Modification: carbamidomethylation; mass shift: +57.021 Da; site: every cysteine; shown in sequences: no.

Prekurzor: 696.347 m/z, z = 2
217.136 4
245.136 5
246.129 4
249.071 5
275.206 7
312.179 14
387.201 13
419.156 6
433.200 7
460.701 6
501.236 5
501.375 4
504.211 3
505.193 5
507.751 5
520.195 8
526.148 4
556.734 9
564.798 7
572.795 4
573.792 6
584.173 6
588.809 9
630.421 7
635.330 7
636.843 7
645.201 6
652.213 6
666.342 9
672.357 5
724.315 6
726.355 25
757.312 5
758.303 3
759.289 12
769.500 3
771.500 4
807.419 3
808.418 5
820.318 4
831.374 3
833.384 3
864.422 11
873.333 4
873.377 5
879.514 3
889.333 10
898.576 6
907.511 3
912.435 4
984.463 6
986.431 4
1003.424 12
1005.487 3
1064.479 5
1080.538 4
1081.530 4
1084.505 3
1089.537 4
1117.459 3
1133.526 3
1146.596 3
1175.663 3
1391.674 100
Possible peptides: {"CLLAAHPTTDHR": 0.90}
Molecular formula: C58H94N20O18S
Theoretical neutral mass: 1390.6776 Da
Intensity explained: 12%
Source protein: IQ domain-containing protein N (Iqcn, A0A1D5RMD1)
Organism: Mus musculus
Order taken from the database: C1-L3, A4-H6, P7-D10, H11-R12
Identified fragments:
217.136 4 [none]
245.136 5 [none]
246.129 4 [a2]
249.071 5 [none]
275.206 7 [none]
312.179 14 [y2]
387.201 13 [none]
419.156 6 [none]
433.200 7 [none]
460.701 6 [none]
501.236 5 [none]
501.375 4 [none]
504.211 3 [none]
505.193 5 [none]
507.751 5 [none]
520.195 8 [none]
526.148 4 [none]
556.734 9 [none]
564.798 7 [none]
572.795 4 [none]
573.792 6 [none]
584.173 6 [none]
588.809 9 [none]
630.421 7 [none]
635.330 7 [none]
636.843 7 [none]
645.201 6 [none]
652.213 6 [none]
666.342 9 [b6]
672.357 5 [none]
724.315 6 [none]
726.355 25 [y6]
757.312 5 [none]
758.303 3 [none]
759.289 12 [none]
769.500 3 [none]
771.500 4 [none]
807.419 3 [none]
808.418 5 [none]
820.318 4 [none]
831.374 3 [none]
833.384 3 [none]
864.422 11 [none]
873.333 4 [none]
873.377 5 [none]
879.514 3 [none]
889.333 10 [none]
898.576 6 [none]
907.511 3 [none]
912.435 4 [none]
984.463 6 [none]
986.431 4 [none]
1003.424 12 [none]
1005.487 3 [y9]
1064.479 5 [none]
1080.538 4 [none]
1081.530 4 [none]
1084.505 3 [none]
1089.537 4 [none]
1117.459 3 [none]
1133.526 3 [none]
1146.596 3 [none]
1175.663 3 [none]
1391.674 100 [none]

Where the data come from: Species: Mus musculus. Recorded for this sample: material: sperm from caudal epididymis; time: 8 weeks old; multiplexed genotypes: Tmem232 knockout and wild type. Protein cleavage by trypsin. Instrument | timsTOF Pro. Fragment m/z values are singly charged equivalents where a charge could be assigned, and as recorded otherwise.